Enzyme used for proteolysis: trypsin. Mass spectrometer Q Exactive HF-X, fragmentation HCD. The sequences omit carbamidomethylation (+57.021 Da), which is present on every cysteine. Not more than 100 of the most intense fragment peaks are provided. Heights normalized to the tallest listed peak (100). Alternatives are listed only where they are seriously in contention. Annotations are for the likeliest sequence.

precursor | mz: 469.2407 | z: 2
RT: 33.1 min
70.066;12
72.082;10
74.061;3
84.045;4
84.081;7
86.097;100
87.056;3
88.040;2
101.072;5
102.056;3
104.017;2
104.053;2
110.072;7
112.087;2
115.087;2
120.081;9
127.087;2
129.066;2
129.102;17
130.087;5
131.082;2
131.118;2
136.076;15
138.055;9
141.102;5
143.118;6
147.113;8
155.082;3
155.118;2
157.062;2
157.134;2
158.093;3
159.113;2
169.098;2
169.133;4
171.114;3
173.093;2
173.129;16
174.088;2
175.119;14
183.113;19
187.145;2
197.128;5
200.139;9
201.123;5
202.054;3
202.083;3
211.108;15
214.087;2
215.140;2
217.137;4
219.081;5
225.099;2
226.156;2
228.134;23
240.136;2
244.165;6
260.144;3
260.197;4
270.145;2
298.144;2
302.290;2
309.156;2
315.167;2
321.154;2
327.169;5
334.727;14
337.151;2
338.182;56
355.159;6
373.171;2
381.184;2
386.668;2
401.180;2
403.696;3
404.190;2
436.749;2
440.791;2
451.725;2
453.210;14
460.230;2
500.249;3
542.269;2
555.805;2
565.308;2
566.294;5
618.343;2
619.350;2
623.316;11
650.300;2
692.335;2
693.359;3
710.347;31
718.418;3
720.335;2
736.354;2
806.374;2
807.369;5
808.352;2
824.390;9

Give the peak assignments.
y1 at 175.119, y2 at 338.182, y3 at 453.210, y4 at 566.294, y5 at 623.316, y6 at 710.347, y7 at 824.390, b2 at 228.134, b3 at 315.167, y1-NH3 at 158.093, y2-NH3 at 321.154, y6-H2O at 692.335, y7-H2O at 806.374, y7-NH3 at 807.369, y7-H2O++ at 403.696, b2-NH3 at 211.108, b4-NH3 at 355.159, a2 at 200.139, internal GI-CO at 143.118, internal GI at 171.114, internal NS-CO at 174.088, internal NS at 202.083, internal SGID at 373.171, L/I immonium at 86.097, N immonium at 87.056, D immonium at 88.040, R-NH3 immonium at 112.087, Y immonium at 136.076

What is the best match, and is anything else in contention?
LNSGIDYR - very high

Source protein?
Sm-like protein LSm6 (Lsm6, D7G3Y6), residues 91 to 98.

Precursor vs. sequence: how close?
The error is +0.4 ppm, given a calculated m/z of 469.2405.

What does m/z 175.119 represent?
The ion at m/z 175.119 is y1, corresponding to the last residue (R), charge 1+.

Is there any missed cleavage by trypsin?
Missed cleavages: none.